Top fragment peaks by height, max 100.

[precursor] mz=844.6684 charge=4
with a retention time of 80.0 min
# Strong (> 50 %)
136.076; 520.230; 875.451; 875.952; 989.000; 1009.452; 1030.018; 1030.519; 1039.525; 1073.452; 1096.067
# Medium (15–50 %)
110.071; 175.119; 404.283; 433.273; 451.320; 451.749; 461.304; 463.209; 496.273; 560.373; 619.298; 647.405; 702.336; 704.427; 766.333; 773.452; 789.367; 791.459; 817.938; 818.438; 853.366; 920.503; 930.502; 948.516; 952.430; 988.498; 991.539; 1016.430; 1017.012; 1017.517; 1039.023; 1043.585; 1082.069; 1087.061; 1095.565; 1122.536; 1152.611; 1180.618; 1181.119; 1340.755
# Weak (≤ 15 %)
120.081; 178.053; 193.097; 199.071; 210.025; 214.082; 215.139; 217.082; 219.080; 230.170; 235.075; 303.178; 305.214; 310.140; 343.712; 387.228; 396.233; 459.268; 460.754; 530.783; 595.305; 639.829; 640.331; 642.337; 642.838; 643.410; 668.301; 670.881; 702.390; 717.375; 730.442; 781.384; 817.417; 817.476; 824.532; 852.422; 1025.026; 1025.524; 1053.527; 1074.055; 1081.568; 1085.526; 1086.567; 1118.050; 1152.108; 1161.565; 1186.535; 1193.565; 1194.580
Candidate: (tmtpro)-VGVSGSEASEALSRDPETLLGYSM(ox)VGC(cam)QR
Match confidence: 99%
Modifications: a TMTpro tag on the N-terminus, oxidation on M24 and carbamidomethylation on C27 | Precursor error: +1.1 ppm | Backbone bonds with an ion: 22 of 28 | Organism: Mus musculus | Measured neutral mass: 3374.644 Da
Marked peaks: 1030.519 b(18)-NH3 2+ | 1039.525 b(18) 2+ 13C | 1009.452 y(9)-CH4SO | 875.952 b(15) 2+ 13C | 520.230 y(4) | 1096.067 b(19) 2+ 13C | 1030.018 b(18)-H2O 2+ | 1073.452 y(9) | 875.451 b(15) 2+ | 136.076 Imm-Y | 989.000 b(17) 2+ 13C | 560.373 b(3) | 619.298 y(5) | 1039.023 b(18) 2+ | 789.367 y(7)-CH4SO | 1095.565 b(19) 2+ | 853.366 y(7) | 1181.119 b(21) 2+ 13C | 988.498 b(17) 2+ | 404.283 b(1) | 704.427 b(5) | 1152.611 b(20) 2+ 13C | 920.503 b(7) | 175.119 y(1) | 818.438 b(14) 2+ 13C | 791.459 b(6) | 647.405 b(4) | 952.430 y(8)-CH4SO | 1087.061 b(19)-NH3 2+ | 1122.536 y(10)-CH4SO | 817.938 b(14) 2+ | 766.333 y(6) | 702.336 y(6)-CH4SO | 461.304 b(2) | 1016.430 y(8) | 773.452 b(6)-H2O | 991.539 b(8) | 1180.618 b(21) 2+ | 463.209 y(3) | 199.071 internal-SE-H2O | 1186.535 y(10) | 1152.108 b(20) 2+ | 217.082 internal-SE | 1086.567 b(19)-H2O 2+ | 305.214 intact tag | 235.075 internal-SM(ox) | 303.178 y(2) | 215.139 internal-TL

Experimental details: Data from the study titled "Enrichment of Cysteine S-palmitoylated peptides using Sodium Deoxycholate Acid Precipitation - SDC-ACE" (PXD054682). The study covers Acyrthosiphon pisum and Mus musculus. Experimental condition: material: tissue membrane protein fraction (pooled TMT mix of six tissues); tmt channels: kidney, heart, brain, liver, brown adipose tissue, white adipose tissue (2 replicates each), tissue mixture; extract: SDC-ACE enriched de-palmitoylated peptides; method: TMTpro labelling, high pH RP fractionation, Orbitrap Exploris 480, HCD; fraction: high pH fraction 05. Protease used: trypsin. Fragmentation | HCD.